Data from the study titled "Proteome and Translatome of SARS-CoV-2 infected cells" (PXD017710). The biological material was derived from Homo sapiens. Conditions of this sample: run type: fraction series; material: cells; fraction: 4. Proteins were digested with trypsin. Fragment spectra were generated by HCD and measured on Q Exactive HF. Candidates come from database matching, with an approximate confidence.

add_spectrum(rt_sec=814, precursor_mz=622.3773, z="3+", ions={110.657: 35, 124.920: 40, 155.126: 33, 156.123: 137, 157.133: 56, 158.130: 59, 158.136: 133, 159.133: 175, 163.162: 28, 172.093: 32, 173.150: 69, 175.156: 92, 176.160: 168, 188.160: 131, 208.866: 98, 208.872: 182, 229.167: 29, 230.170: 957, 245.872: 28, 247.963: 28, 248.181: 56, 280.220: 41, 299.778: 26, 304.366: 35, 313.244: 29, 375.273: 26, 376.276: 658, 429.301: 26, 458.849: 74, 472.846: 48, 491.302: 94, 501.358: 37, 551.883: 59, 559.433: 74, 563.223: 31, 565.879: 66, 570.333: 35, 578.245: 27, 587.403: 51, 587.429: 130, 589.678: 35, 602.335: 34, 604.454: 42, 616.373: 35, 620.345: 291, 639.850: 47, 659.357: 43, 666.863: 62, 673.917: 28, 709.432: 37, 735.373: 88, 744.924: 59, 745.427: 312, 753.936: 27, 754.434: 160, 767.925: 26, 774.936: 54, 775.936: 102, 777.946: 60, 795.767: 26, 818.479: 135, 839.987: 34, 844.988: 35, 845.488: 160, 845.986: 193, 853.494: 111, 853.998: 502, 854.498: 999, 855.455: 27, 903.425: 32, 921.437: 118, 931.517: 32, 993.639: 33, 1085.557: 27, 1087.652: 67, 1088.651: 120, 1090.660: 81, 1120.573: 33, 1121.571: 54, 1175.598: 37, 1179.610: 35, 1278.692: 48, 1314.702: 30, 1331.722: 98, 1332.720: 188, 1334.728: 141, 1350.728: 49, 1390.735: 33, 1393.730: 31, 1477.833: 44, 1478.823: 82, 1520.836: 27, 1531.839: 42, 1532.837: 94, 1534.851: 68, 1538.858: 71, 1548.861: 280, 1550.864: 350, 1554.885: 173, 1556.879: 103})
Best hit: (tmt)-K(tmt)K(tmt)GEDEDK(tmt)
Estimated confidence: secure
Alternative assignments: -
Formula: C70[13C]16H145N15[15N]4O25
Share of listed intensity explained: 30%
Source protein: Proteasome activator complex subunit 1 (PSME1, Q06323)
Position in protein: 90-97
Organism: Homo sapiens
Observed mass: 1864.110 Da
Fragment annotation: {"230.17": "intact tag", "376.28": "y1", "472.85": "b2²⁺", "491.30": "y2", "501.36": "b3²⁺", "559.43": "a1", "565.88": "b4²⁺", "587.43": "b1", "602.34": "y3-H2O", "616.37": "precursor-H2O³⁺", "620.35": "y3", "639.85": "y7²⁺", "659.36": "int. K(tmt)GED", "735.37": "y4", "745.43": "b7²⁺", "903.43": "y6-H2O", "921.44": "y6", "1278.69": "y7"}